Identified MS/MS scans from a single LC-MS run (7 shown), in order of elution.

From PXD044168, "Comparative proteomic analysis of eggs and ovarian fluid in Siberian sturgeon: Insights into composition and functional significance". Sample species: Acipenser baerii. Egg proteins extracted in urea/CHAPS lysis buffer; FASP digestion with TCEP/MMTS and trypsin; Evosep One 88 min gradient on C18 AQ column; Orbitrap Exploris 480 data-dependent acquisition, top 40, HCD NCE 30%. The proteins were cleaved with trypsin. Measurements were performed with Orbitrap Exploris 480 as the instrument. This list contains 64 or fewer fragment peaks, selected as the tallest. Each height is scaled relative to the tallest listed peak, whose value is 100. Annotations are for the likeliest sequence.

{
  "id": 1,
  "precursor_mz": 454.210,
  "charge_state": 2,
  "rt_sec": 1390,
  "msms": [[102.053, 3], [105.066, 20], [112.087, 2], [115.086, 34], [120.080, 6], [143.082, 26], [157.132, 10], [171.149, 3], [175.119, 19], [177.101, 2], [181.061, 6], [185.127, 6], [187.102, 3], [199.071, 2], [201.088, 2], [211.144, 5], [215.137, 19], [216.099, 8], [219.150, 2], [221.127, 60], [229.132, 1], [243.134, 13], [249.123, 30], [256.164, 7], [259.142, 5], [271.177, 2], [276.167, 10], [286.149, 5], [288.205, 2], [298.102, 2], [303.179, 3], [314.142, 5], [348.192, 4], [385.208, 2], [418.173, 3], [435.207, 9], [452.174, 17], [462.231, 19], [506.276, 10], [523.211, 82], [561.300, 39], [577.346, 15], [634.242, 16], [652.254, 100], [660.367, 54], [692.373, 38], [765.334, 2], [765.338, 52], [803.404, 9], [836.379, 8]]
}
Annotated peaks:
175.119,y1 +R
303.179,y2 +Q
452.174,y3 +C[Methylthio]
523.211,y4 +A
652.254,y5 +E
765.338,y6 +L
836.379,y7 +A
143.082,b2 +AA
256.164,b3 +L
385.208,b4 +E
286.149,y2-NH3
634.242,y5-H2O
115.086,a2
157.132,internal AL-CO
185.127,internal AL
201.088,internal EA
243.134,internal LE
112.087,imm(R-NH3)
Suggested sequence: AALEAC[Methylthio]QR - confident
Modified residues: methylthio (MMTS) blocking on C6; Formula: C35H62N12O12S2; Calculated mass: 906.4052 Da
Likely also present: TFVVGETR/2 at m/z 454.75, with b2 249.123, y2 276.167, b3 348.192, y4 462.231, y5 561.300, y6 660.367

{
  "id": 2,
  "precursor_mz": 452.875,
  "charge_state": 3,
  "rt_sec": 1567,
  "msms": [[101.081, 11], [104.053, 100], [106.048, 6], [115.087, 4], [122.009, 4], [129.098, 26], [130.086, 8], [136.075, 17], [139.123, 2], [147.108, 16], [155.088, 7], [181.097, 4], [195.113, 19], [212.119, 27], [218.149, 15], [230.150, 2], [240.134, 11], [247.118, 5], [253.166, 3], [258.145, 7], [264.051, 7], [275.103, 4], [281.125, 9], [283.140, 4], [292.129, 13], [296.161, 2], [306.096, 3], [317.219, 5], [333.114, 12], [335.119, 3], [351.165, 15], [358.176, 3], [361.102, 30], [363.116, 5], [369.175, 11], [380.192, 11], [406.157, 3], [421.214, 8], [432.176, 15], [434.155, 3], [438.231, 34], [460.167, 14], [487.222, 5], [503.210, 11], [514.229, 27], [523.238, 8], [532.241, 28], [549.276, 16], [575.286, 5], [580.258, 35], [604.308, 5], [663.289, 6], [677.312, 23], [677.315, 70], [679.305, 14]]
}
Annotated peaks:
218.149,y2 +AK
317.219,y3 +V
523.238,y5 +GC[Methylthio]
580.258,y6 +G
677.312,y7 +P
258.145,b2 +KE
421.214,b3 +Y
130.086,y1-NH3
240.134,b2-H2O
532.241,b4-NH3
663.289,b5-NH3
230.150,a2
306.096,internal GC[Methylthio]V
361.102,internal PGGC[Methylthio]
363.116,internal GGC[Methylthio]V
460.167,internal PGGC[Methylthio]V
104.053,imm(M)
136.075,imm(Y)
Suggested sequence: KEYQMPGGC[Methylthio]VAK - confident
Modified residues: methylthio (MMTS) blocking on C9; Formula: C57H93N15O17S3; Calculated mass: 1355.6036 Da

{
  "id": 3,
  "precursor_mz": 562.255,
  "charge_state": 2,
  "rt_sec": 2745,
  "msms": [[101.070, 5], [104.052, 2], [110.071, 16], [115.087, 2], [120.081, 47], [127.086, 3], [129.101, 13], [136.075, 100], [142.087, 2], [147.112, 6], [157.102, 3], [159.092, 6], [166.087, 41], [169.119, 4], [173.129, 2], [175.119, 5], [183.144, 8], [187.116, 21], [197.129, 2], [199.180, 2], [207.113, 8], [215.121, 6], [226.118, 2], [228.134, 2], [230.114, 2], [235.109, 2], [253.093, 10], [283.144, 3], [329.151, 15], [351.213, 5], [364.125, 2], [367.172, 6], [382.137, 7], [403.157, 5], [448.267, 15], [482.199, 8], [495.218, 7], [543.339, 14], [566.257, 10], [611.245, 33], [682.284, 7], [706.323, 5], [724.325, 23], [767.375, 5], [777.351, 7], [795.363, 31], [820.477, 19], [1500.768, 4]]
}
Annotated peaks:
166.087,y1 +F
329.151,y2 +Y
230.114,b2 +TQ
367.172,b3 +H
482.199,b4 +D
611.245,b5 +E
724.325,b6 +I
795.363,b7 +A
706.323,b6-H2O
777.351,b7-H2O
207.113,internal AY-CO
235.109,internal AY
253.093,internal HD
364.125,internal HDE-H2O
382.137,internal HDE
495.218,internal HDEI
101.070,imm(Q)
110.071,imm(H)
120.081,imm(F)
136.075,imm(Y)
Suggested sequence: TQHDEIAYF - confident
Modified residues: none; Formula: C51H70N12O17; Calculated mass: 1122.4982 Da

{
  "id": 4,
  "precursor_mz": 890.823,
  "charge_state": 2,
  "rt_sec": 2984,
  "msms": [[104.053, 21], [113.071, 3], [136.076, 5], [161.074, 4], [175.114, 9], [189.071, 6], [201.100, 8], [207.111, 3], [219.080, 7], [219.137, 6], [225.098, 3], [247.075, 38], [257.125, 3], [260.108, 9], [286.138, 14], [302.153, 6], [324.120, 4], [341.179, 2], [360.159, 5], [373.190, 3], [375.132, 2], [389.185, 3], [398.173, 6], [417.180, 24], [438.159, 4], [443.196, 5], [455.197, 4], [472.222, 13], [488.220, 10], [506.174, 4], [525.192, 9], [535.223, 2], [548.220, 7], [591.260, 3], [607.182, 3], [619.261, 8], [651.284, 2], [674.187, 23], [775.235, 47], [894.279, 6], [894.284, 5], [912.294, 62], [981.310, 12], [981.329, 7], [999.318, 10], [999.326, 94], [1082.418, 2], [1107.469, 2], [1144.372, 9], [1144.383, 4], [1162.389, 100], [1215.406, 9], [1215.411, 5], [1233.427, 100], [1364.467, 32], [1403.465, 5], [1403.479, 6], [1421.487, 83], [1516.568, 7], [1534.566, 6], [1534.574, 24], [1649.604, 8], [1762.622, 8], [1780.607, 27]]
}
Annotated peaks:
324.120,y2 +C[Methylthio]R
438.159,y3 +N
525.192,y4 +S
674.187,y5 +C[Methylthio]
775.235,y6 +T
912.294,y7 +H
999.326,y8 +S
1162.389,y9 +Y
1233.427,y10 +A
1364.467,y11 +M
1421.487,y12 +G
1534.574,y13 +I
1649.604,y14 +D
247.075,b2 +MD
360.159,b3 +I
417.180,b4 +G
548.220,b5 +M
619.261,b6 +A
1107.469,b10
894.284,y7-H2O
981.310,y8-H2O
1144.383,y9-H2O
1215.411,y10-H2O
1403.479,y12-H2O
1516.568,y13-H2O
219.080,a2
389.185,a4
591.260,a6
161.074,internal GM-CO
189.071,internal GM
225.098,internal SH
260.108,internal GMA
286.138,internal DIG
302.153,internal IGM
373.190,internal IGMA
104.053,imm(M)
136.076,imm(Y)
Suggested sequence: MDIGMAYSHTC[Methylthio]SNC[Methylthio]R - confident
Modified residues: methylthio (MMTS) blocking on C11 and methylthio (MMTS) blocking on C14; Formula: C68H109N21O23S6; Calculated mass: 1779.6329 Da

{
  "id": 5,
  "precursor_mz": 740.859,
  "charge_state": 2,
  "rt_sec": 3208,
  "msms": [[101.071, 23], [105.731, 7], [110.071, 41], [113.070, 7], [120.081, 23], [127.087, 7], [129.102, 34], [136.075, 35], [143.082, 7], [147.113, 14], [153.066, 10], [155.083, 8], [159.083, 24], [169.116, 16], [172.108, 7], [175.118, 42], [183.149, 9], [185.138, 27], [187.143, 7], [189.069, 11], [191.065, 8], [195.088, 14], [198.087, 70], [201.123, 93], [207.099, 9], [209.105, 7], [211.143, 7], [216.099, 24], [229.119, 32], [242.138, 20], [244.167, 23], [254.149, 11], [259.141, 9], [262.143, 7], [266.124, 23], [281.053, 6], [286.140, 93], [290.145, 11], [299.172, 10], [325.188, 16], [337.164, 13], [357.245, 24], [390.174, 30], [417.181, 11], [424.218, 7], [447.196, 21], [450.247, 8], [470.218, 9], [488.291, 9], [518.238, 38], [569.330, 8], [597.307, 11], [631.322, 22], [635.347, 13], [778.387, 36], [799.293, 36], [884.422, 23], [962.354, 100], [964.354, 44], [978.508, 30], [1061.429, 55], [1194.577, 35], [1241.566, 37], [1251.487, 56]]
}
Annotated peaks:
390.174,y3 +HAY
447.196,y4 +G
518.238,y5 +A
631.322,y6 +I
778.387,y7 +F
978.508,y9 +SL
1194.577,y11 +SE
216.099,b3 +GSA
198.087,b3-H2O
266.124,internal AGH
337.164,internal AGHA
110.071,imm(H)
120.081,imm(F)
136.075,imm(Y)
Suggested sequence: GSAASESLFIAGHAY - confident
Modified residues: none; Formula: C66H97N17O22; Calculated mass: 1479.6994 Da

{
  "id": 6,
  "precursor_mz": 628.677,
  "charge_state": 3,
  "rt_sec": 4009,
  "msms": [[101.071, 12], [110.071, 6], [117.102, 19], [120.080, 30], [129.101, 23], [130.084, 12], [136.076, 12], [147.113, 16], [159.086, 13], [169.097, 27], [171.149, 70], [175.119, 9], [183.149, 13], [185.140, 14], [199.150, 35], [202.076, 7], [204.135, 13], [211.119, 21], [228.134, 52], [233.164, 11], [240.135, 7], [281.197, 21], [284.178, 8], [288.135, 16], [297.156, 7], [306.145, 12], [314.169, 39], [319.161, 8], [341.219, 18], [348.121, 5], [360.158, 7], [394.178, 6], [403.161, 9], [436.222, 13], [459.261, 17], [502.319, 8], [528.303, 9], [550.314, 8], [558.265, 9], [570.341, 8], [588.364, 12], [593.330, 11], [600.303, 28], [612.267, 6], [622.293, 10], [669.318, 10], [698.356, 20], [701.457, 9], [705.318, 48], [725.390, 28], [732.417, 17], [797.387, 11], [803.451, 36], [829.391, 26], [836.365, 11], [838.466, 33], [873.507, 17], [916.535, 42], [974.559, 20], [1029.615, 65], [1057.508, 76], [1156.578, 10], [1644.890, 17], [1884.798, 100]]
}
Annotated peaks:
147.113,y1 +K
701.457,y6
873.507,y8 +GD
974.559,y9 +T
1644.890,y15
169.097,b2 +AP
240.135,b3 +A
797.387,b8
129.101,y1-H2O
Suggested sequence: APAPITMDLTGDLEALKK - fairly confident
Modified residues: none; Formula: C83H142N20O27S; Calculated mass: 1883.0074 Da
Likely also present: VVDLMVYMASK/2 at m/z 628.33, with b3 314.169, y4 436.222, y6 698.356, y7 829.391, y9 1057.508, y10 1156.578

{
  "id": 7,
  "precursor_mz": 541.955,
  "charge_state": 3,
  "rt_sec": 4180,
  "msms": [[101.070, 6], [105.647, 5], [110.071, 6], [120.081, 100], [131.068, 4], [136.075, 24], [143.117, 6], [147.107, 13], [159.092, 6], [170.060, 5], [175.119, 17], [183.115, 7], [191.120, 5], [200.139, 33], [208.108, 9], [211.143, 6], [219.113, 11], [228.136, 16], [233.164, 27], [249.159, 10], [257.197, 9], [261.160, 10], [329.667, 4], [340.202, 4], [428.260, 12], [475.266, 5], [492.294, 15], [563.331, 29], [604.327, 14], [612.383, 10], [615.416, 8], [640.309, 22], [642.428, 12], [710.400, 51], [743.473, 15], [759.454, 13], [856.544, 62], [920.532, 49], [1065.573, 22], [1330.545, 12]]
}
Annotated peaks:
175.119,y1 +R
492.294,y4 +FVA
563.331,y5 +A
710.400,y6 +F
920.532,y8 +PI
261.160,b2 +FL
475.266,y4-NH3
233.164,a2
191.120,internal FA-CO
211.143,internal PI
219.113,internal FA
120.081,imm(F)
Suggested sequence: FLGDSSPPIFAFVAR - fairly confident
Modified residues: none; Formula: C78H114N18O20; Calculated mass: 1622.8457 Da